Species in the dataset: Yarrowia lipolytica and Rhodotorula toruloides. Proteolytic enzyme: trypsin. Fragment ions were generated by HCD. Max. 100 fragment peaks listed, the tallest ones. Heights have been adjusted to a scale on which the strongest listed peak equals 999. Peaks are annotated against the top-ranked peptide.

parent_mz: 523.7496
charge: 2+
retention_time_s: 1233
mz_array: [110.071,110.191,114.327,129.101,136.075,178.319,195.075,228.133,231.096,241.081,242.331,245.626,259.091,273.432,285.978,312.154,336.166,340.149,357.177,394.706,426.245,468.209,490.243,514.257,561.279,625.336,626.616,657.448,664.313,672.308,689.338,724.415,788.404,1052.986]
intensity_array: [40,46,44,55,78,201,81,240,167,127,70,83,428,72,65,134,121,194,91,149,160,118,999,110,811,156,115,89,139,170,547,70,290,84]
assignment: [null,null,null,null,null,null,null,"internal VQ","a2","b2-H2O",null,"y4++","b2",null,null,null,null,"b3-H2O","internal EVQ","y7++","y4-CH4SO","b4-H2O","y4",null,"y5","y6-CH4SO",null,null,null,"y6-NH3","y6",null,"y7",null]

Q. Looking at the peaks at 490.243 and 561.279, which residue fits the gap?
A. Peak-to-peak difference 71.036; matches alanine (A), residue mass 71.037.

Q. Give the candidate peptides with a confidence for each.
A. EEVQAPM(ox)AR (0.99)

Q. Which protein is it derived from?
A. RHTO0S29e00804g1_1 (RHTO0S_29e00804g, A0A061BI65, Rhodotorula toruloides), residues 156 to 164; number of other genes with the same peptide: 1.